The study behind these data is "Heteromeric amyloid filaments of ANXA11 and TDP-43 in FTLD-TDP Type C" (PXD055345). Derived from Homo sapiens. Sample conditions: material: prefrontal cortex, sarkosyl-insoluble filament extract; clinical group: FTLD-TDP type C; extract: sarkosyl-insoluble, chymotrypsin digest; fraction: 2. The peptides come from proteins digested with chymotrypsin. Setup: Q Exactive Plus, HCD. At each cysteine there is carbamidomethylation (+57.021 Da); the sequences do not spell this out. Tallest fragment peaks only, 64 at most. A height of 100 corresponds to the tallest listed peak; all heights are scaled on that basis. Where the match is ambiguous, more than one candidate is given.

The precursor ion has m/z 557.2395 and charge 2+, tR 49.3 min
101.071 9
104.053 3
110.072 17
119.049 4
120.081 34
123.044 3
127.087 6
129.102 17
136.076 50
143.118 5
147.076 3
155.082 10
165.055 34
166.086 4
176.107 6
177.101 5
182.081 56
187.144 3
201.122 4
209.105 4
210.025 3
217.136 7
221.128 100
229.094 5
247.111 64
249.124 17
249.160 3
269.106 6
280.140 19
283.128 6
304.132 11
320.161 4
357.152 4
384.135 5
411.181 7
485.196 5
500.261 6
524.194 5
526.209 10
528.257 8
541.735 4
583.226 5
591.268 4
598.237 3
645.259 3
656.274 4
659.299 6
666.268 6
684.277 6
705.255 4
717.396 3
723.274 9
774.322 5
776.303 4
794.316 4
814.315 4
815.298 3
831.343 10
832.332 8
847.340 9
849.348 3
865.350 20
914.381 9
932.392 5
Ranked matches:
1. TFAAHMDGTY, probability 90%
Modified residues: none
Share of listed intensity explained: 59%
Backbone bonds with an ion: 8 of 9
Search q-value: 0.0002
Observed mass: 1112.464 Da
Order not shown by the fragments: T1-F2
Ions assigned: 221.128 a2 | 182.081 y1 | 136.076 immonium Y | 120.081 immonium F | 865.350 y8 | 280.140 internal AAH | 249.124 b2 | 110.072 immonium H | 831.343 b8 | 914.381 b9-18 | 847.340 y8-18 | 723.274 y6 | 528.257 b5 | 411.181 internal AAHM | 500.261 a5 | 269.106 internal HM | 283.128 y2 | 659.299 b6 | 932.392 b9 | 384.135 internal HMD | 774.322 b7 | 320.161 b3 | 794.316 y7 | 209.105 internal AH | 776.303 y7-18 | 104.053 immonium M